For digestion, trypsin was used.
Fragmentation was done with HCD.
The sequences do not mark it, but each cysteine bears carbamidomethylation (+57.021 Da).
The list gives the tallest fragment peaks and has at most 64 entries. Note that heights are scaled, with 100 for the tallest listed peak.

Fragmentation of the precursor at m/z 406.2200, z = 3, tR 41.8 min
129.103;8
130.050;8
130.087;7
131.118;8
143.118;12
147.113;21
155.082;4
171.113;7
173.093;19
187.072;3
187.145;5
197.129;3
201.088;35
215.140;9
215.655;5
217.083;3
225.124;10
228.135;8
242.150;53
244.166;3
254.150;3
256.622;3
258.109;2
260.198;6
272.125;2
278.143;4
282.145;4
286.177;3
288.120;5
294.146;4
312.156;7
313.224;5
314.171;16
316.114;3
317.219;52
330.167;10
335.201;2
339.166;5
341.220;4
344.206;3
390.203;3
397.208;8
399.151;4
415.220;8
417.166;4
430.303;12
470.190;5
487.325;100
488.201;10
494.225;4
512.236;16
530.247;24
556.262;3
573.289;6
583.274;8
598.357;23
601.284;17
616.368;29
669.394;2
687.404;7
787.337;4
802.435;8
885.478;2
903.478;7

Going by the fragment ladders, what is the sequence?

Neutral precursor mass: 1215.638 Da, from m/z 406.2200 at charge 3+.

y ions, from the C-terminus, starting at water plus a proton (19.018):
y1 147.113: +128.095 = K
y2 260.198: +113.085 = L/I
y3 317.219: +57.021 = G
y4 430.303: +113.084 = L/I
y5 487.325: +57.022 = G
y6 616.368: +129.043 = E
y7 687.404: +71.036 = A
y8 802.435: +115.031 = D
y9 903.478: +101.043 = T
End of the y ladder to MH+: 313.17 = residues not identified by this step

b series, N-terminal residue first, counted from a proton (1.007):
b2 201.088: +200.081 = a gap that could be A + E
b3 314.171: +113.083 = L/I
b4 415.220: +101.049 = T
b5 530.247: +115.027 = D
b6 601.284: +71.037 = A

Together the steps give [200.081]LTDAEGLGLK, with each open stretch written as its mass. L is written for L/I.

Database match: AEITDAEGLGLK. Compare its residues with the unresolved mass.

AE accounts for the 200.081 gap (calc. 200.080).
The peptide's calculated mass is 1215.635 Da.

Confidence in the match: 99%
Peak annotations:
y5 487.33
y3 317.22
b2 201.09
y6 616.37
b5 530.25
y6-H2O 598.36
y1 147.11
a2 173.09
b6 601.28
b5-H2O 512.24
b3 314.17
int. GL-CO 143.12
y4 430.30
int. ITD 330.17
int. IT 215.14
b4 415.22
b4-H2O 397.21
y8 802.44
int. GLG 228.14
b6-H2O 583.27
y1-H2O 129.10
int. ITD-H2O 312.16
y9 903.48
int. GL 171.11
y1-NH3 130.09
y7 687.40
y2 260.20
a6 573.29
int. TDA 288.12
y4++ 215.66
int. IT-CO 187.15
int. GLGL 341.22
int. TDAE 417.17
int. IT-H2O 197.13
a3 286.18
int. DA 187.07
int. TD 217.08
int. DAE 316.11
y5++ 244.17
y7++ 344.21
y7-H2O 669.39
int. AEG 258.11
y9-H2O 885.48
y7-H2O++ 335.20